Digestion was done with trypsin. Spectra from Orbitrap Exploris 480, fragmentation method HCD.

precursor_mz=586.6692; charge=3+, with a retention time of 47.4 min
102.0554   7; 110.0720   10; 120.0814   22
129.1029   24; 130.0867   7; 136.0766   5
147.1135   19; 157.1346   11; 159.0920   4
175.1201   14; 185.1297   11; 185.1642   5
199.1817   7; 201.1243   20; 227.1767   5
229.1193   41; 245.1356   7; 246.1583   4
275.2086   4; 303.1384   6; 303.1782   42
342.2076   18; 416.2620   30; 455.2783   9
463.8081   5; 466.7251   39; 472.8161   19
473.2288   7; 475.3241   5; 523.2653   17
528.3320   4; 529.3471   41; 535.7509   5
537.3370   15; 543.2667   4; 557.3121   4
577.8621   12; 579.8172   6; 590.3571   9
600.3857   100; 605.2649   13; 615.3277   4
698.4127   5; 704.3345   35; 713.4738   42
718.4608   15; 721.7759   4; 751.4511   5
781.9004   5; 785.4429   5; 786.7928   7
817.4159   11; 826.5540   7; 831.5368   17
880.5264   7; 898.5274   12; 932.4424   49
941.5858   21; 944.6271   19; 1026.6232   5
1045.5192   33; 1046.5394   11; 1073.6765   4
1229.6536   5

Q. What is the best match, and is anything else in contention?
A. M(ox)KEEAVIDLIALLGAR
Probability correct: 99%

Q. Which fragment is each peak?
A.
* 102.06 = imm E
* 157.13 = internal-IA-28
* 175.12 = y1
* 185.13 = internal-IA
* 199.18 = internal-LI-28
* 201.12 = internal-ID-28
* 227.18 = internal-LI
* 229.12 = internal-ID
* 246.16 = y2
* 303.14 = b5^2
* 303.18 = y3
* 416.26 = y4
* 466.73 = b8^2
* 523.27 = b9^2
* 529.35 = y5
* 579.82 = b10^2
* 600.39 = y6
* 605.26 = b5
* 615.33 = b11^2
* 704.33 = b6
* 713.47 = y7
* 817.42 = b7
* 826.55 = y8
* 932.44 = b8
* 941.59 = y9
* 1045.52 = b9
* 1229.65 = b11

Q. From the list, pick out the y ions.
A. y1, y2, y3, y4, y5, y6, y7, y8 and y9.

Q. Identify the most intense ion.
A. That peak, m/z 600.3857, is y6: the last 6 residues (ALLGAR), charge 1+.

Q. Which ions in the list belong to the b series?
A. b5, b6, b7, b8, b9, b10 and b11.